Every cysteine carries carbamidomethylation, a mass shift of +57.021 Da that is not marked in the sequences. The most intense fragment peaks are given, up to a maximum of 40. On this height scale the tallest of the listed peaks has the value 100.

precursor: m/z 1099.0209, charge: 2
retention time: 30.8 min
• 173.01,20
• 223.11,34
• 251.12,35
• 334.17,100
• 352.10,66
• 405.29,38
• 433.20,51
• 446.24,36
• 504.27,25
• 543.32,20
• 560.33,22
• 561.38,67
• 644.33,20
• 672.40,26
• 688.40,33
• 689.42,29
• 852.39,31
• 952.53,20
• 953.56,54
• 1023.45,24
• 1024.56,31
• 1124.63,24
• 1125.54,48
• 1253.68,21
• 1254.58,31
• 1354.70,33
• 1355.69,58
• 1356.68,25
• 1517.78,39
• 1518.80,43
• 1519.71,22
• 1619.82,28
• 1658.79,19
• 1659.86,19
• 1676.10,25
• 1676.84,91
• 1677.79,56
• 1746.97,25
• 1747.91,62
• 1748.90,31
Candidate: SYTVAGTYTETATYQNGEIK [confident, 99%]
Calculated mass: 2196.0223 Da; Precursor error: +2.3 ppm; Explained intensity: 53%; Cleavages seen: 12 of 19; Measured neutral mass: 2196.027 Da; Residues whose order the peaks leave open: S1-Y2, A5-T7, T13-Y14, G17-K20
Matched peaks:
y4 446.24
y5 560.33
y6 688.40
y8 952.53
y9 1023.45
y10 1124.63
y11 1253.68
y12 1354.70
y13 1517.78
y16 1746.97
b2 251.12
b3 352.10
y5-NH3 543.32
y15-NH3 1658.79
b3-H2O 334.17
b4-H2O 433.20
b5-H2O 504.27
b6-H2O 561.38
b15-H2O 1619.82
a2 223.11
y13 13C 1518.80
y15-NH3 13C 1659.86

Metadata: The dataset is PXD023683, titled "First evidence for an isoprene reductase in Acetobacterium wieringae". Recorded for this sample: organism: enrichment culture (Acetobacterium wieringae and Comamonas sp.); material: cells; medium: H2/bicarbonate minimal medium; treatment: isoprene; time: 10 days. Digestion protease: trypsin. Instrument: Orbitrap Fusion Lumos (fragmentation by HCD). Fragments were measured at unit resolution, so match them within 0.5 m/z.